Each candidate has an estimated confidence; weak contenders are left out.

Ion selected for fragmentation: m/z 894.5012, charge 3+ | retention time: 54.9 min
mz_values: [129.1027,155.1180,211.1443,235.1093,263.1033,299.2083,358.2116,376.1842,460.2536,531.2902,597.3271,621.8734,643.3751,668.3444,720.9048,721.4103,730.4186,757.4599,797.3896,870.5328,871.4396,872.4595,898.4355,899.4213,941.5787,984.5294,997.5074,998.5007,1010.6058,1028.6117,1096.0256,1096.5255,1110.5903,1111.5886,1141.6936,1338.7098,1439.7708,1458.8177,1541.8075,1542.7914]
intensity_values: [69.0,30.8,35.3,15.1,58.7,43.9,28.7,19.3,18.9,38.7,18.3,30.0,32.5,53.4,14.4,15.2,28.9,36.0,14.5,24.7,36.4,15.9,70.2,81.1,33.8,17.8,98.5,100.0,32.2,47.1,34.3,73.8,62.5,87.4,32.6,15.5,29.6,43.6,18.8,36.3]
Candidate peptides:
  KVAPLFTLASITTDIIVTEHANQAK, 99%
Modified residues: none
Elemental formula: C121H201N31O37
Precursor mass error: +0.7 ppm
Backbone bonds with an ion: 16 of 24
Protein match: Ceramide kinase (CERK, Q8TCT0)
Position in protein: 153-177
Protein's organism: Homo sapiens
Observed mass: 2680.482 Da
Order not shown by the fragments: K1-A3, P4-T7, N22-K25
Marked peaks:
129.1027 → y1-18
211.1443 → b2-17
299.2083 → b3
358.2116 → int PLF
460.2536 → y4
531.2902 → y5
621.8734 → b12^2
668.3444 → y6
720.9048 → b14-18^2
721.4103 → b14-17^2
757.4599 → b7
797.3896 → y7
870.5328 → b8
898.4355 → y8
941.5787 → b9
997.5074 → y9
1010.6058 → b10-18
1028.6117 → b10
1110.5903 → y10
1141.6936 → b11
1338.7098 → y12
1439.7708 → y13
1458.8177 → b14

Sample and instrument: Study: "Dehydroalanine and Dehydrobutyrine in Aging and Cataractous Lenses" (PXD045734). The material is from Homo sapiens. Conditions of this sample: material: lens fiber cells; extract: urea-insoluble fraction. Digestion of the proteins employed trypsin. Spectra were recorded on Q Exactive using HCD fragmentation.